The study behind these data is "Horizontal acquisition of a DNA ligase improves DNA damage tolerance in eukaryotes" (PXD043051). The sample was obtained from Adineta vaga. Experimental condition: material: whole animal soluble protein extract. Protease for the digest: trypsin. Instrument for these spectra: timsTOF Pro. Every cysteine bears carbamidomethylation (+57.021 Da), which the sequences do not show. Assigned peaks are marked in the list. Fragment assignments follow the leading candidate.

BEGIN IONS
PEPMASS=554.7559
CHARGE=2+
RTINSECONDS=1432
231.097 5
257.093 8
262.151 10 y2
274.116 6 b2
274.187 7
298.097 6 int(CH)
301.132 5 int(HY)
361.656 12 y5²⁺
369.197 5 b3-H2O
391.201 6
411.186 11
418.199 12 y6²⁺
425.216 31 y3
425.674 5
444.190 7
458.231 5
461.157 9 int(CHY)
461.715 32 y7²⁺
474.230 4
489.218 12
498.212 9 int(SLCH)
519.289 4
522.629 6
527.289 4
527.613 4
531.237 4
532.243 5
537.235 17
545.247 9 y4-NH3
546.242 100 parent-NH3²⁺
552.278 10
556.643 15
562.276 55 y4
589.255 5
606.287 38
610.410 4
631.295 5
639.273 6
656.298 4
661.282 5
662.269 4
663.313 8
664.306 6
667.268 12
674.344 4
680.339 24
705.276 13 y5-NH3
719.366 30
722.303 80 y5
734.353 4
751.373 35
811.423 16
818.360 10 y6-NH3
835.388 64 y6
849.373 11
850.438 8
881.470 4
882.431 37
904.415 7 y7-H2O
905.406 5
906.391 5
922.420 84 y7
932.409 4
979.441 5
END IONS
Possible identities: {"WSLCHYSR": "secure"}
Mods: only the fixed ones | Monoisotopic mass: 1107.4920 Da | Precursor error: +4.7 ppm | Measured neutral mass: 1107.497 Da | Order not shown by the fragments: S7-R8